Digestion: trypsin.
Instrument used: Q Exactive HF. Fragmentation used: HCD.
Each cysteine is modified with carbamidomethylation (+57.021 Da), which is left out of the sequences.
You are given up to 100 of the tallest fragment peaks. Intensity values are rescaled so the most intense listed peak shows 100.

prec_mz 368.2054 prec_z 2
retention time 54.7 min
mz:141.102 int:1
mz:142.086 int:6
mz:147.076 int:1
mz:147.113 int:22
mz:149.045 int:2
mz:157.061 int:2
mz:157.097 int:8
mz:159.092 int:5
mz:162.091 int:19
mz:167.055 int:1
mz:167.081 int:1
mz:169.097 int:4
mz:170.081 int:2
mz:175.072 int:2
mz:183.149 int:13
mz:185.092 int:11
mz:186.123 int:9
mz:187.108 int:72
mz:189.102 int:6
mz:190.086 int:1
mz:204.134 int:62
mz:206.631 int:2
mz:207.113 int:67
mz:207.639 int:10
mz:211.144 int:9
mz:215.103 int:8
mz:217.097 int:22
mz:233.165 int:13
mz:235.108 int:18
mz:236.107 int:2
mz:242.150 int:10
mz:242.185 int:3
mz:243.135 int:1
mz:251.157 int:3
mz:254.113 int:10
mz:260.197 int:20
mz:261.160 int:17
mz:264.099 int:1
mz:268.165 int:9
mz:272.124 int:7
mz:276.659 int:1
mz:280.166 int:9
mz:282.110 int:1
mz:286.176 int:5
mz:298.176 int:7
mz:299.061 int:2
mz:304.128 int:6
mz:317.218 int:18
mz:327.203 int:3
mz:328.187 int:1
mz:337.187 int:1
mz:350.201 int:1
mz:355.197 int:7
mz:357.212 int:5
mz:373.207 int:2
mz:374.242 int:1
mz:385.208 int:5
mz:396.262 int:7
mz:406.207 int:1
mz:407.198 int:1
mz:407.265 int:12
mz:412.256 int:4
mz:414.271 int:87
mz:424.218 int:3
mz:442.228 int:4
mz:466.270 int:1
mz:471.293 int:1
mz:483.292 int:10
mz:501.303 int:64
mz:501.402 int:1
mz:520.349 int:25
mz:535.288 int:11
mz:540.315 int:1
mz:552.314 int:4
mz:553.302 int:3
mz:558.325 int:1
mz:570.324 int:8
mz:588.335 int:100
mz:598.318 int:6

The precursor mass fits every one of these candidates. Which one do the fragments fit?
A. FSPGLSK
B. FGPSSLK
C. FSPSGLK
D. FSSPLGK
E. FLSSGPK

D.

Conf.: almost certain, 99%
Fragment matches: int. SS-CO 147.08, y1 147.11, int. SS-H2O 157.06, int. SP-CO 157.10, int. SP-H2O 167.08, int. SS 175.07, int. PL-CO 183.15, int. SP 185.09, y2-H2O 186.12, y2-NH3 187.11, y2 204.13, a2 207.11, y4 2+ 207.64, int. PL 211.14, b2-H2O 217.10, b2 235.11, y5-H2O 2+ 242.15, y5 2+ 251.16, int. SSP-H2O 254.11, int. PLG 268.17, int. SSP 272.12, int. SPL-H2O 280.17, int. SPL 298.18, b3-H2O 304.13, y3 317.22, int. SPLG 355.20, int. SSPL 385.21, y4-H2O 396.26, y4 414.27, y5-H2O 483.29, y5 501.30, y6-H2O 570.32, y6 588.34